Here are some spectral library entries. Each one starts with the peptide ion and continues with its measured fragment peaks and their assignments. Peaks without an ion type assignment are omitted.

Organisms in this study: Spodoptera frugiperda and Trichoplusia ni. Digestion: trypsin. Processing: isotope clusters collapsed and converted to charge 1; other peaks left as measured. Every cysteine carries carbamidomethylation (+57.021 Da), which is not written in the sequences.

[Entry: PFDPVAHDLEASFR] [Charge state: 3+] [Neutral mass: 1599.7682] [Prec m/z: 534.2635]
110.072|600 [H immonium]; 120.081|999 [F immonium];
158.093|98 [y1-NH3]; 169.134|267 [int(PV-CO)];
175.119|496 [y1]; 197.129|189 [int(PV)];
209.103|138 [int(AH)]; 213.087|108 [int(DP)];
217.134|551 [a2]; 245.128|100 [b2];
253.093|150 [int(HD)]; 268.165|122 [int(PVA)];
312.154|112 [int(DPV)]; 324.131|96 [int(AHD)];
360.155|308 [b3]; 480.257|227 [y4];
520.250|104 [int(PVAHD)]; 609.299|189 [y5];
722.383|413 [y6]; 837.409|629 [y7];
974.469|720 [y8]; 1045.506|596 [y9];
1144.575|137 [y10]; 1241.626|347 [y11]
Assignment confidence: almost certain, 99%

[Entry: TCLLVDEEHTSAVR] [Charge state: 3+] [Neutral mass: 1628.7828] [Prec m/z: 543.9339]
110.072|806 [H immonium]; 175.119|417 [y1];
199.181|442 [int(LL-CO)]; 227.175|289 [int(LL)];
234.091|199 [a2]; 262.085|720 [b2];
375.170|144 [b3]; 432.257|269 [y4];
533.304|515 [y5]; 652.352|216 [y6-H2O];
670.363|672 [y6]; 799.406|310 [y7];
910.436|206 [y8-H2O]; 928.448|356 [y8];
1025.462|243 [y9-H2O]; 1043.476|999 [y9];
1124.535|151 [y10-H2O]; 1142.542|687 [y10];
1255.626|252 [y11]
Assignment confidence: almost certain, 99%

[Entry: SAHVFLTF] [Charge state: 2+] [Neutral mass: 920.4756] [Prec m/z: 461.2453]
110.072|281 [H immonium]; 120.081|999 [F immonium];
131.082|32 [a2]; 166.086|579 [y1];
187.144|52 [int(LT-CO)]; 209.140|53 [int(HV-CO)];
215.140|32 [int(LT)]; 237.134|73 [int(HV)];
249.122|38 [y2-H2O]; 267.134|98 [y2];
278.125|67 [b3-H2O]; 296.135|355 [b3];
367.209|57 [a4]; 395.204|261 [b4];
514.278|79 [a5]; 542.272|183 [b5];
655.358|44 [b6]
Assignment confidence: almost certain, 98%

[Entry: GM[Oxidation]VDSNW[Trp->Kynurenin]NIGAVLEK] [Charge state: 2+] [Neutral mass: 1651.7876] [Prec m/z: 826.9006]
129.102|119 [y1-H2O]; 130.086|111 [y1-NH3];
141.066|83 [b2-CH4SO]; 147.113|240 [y1];
205.064|999 [b2]; 215.103|62 [int(VD)];
228.134|114 [int(NI)]; 240.134|112 [b3-CH4SO];
243.133|47 [int(LE)]; 258.145|208 [y2-H2O];
276.157|201 [y2]; 341.218|54 [int(IGAV)];
355.161|54 [b4-CH4SO]; 389.239|339 [y3];
419.160|64 [b4]; 488.307|188 [y4];
559.344|83 [y5]; 616.366|459 [y6];
729.449|164 [y7]; 843.492|151 [y8];
1016.542|48 [y9-NH3]; 1033.567|88 [y9];
1147.615|63 [y10]; 1234.641|98 [y11];
1331.647|40 [y12-H2O]; 1349.669|116 [y12];
1448.737|44 [y13]
Assignment confidence: highly likely, 90%

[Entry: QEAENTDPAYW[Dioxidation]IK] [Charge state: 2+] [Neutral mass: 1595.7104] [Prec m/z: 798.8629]
129.102|179 [y1-H2O]; 130.086|145 [y1-NH3];
136.076|212 [Y immonium]; 147.113|236 [y1];
169.097|82 [int(PA)]; 201.087|206 [int(EA)];
213.087|133 [int(DP)]; 216.098|114 [int(NT)];
226.083|104 [int(EN-H2O)]; 230.114|211 [a2];
240.098|181 [b2-H2O]; 241.082|192 [b2-NH3];
244.093|73 [int(EN)]; 258.109|221 [b2];
260.197|108 [y2]; 284.124|124 [int(DPA)];
311.136|86 [b3-H2O]; 312.118|200 [b3-NH3];
329.145|102 [b3]; 332.161|79 [int(W[Dioxidation]I)];
382.140|115 [int(YW[Dioxidation])]; 461.240|218 [y3-NH3];
478.267|144 [y3]; 550.230|292 [int(PAYW[Dioxidation])];
641.330|202 [y4]; 663.316|120 [int(PAYW[Dioxidation]I)];
770.292|207 [b7-H2O]; 809.419|999 [y6];
924.446|81 [y7]; 1025.495|80 [y8];
1139.535|88 [y9]
Assignment confidence: highly likely, 90%

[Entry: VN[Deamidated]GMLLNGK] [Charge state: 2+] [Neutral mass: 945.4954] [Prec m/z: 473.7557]
129.102|770 [y1-H2O]; 130.086|373 [y1-NH3];
147.113|858 [y1]; 187.108|857 [a2];
204.134|515 [y2]; 215.103|621 [b2];
272.124|518 [b3]; 301.151|368 [y3-NH3];
302.152|455 [int(GML)]; 304.096|472 [int(N[Deamidated]GM)];
318.177|999 [y3]; 414.235|312 [y4-NH3];
431.261|482 [y4]; 544.346|396 [y5];
732.406|603 [y7]; 847.434|508 [y8]
Assignment confidence: almost certain, 99%